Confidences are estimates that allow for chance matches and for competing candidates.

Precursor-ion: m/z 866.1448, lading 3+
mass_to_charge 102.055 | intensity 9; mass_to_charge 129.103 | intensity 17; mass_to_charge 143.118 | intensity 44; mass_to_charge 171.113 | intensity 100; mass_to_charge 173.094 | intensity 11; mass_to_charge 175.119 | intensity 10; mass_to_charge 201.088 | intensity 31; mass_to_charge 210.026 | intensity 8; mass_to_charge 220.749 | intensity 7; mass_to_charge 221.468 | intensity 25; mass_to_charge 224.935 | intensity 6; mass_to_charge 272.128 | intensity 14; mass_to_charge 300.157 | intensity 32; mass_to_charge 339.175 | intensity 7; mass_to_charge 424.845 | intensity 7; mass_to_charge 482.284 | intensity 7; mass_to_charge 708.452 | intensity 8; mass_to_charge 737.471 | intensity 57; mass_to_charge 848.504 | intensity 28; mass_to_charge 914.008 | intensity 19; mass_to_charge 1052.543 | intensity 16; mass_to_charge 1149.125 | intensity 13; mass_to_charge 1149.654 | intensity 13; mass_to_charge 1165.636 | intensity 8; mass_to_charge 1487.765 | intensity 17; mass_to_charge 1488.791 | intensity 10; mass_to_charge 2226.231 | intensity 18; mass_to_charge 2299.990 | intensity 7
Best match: VAEAGSGVVLLLGHQIGGDDLLAHVR (90%)
Modifications: none
Molecular formula: C114H190N34O35
Monoisotopic mass: 2595.4133 Da
Error: -0.3 ppm
Share of listed intensity explained: 63%
Backbone bonds with an ion: 10 of 25
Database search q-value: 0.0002
Stretches of unproven order: V1-A2, G5-V9, G13-Q15, G17-D20, A23-V25
Annotated peaks: 175.119 -> y_1, 482.284 -> y_4, 708.452 -> y_6, 1052.543 -> y_10, 1165.636 -> y_11, 1487.765 -> y_14, 914.008 -> y_17^2, 2226.231 -> y_22, 1149.125 -> y_23^2, 171.113 -> b_2, 300.157 -> b_3, 143.118 -> a_2, 173.094 -> int AE-CO, 201.088 -> int AE, 102.055 -> immonium E

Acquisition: The proteins had been digested by trypsin. The mass spectrometer used for acquisition was Orbitrap Fusion. Note that fragments of known charge are reported as if singly charged.